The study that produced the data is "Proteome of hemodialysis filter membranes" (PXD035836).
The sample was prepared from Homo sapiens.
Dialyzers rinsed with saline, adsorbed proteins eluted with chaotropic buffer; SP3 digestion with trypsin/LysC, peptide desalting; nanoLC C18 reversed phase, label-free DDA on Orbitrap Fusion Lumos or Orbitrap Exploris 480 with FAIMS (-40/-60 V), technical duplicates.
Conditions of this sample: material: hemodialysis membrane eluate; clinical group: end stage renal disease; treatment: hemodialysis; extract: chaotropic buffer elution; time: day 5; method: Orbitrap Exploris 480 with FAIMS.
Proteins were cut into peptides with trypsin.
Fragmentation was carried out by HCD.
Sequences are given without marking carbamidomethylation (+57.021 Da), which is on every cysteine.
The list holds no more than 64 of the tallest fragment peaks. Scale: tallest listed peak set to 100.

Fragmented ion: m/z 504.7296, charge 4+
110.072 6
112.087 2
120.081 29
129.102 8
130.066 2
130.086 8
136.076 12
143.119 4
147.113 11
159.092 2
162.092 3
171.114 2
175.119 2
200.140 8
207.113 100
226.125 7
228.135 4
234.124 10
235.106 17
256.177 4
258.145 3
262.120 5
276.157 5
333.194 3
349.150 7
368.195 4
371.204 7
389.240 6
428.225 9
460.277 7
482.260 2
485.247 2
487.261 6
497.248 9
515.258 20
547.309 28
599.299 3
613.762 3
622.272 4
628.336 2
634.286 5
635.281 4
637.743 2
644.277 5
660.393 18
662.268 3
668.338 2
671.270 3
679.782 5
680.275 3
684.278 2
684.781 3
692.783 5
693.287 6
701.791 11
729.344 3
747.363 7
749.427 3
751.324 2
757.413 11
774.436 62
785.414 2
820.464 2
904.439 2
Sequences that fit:
  RVDGSVDFYRDWATYK and a calcium ion in place of two protons (+37.947 Da), position not fixed by the fragments	very likely
Protein match: Ficolin-2 (FCN2, Q15485)
Location: 148-163
Taxon: Homo sapiens
Neutral mass: 2014.889 Da
Peak annotations:
b2-17^2+: 120.081
b5: 515.258
Y immonium: 136.076
y10^2+: 701.791
y1: 147.113
b5-18: 497.248
b4: 428.225
y1-18: 129.102
y1-17: 130.086
b3: 371.204
y10-18^2+ M+1: 693.287
a5: 487.261
y9^2+: 644.277
y10-18^2+: 692.783
b2: 256.177
y4: 482.260
y5: 668.338
W immonium: 159.092
R-17 immonium: 112.087
y11^2+: 751.324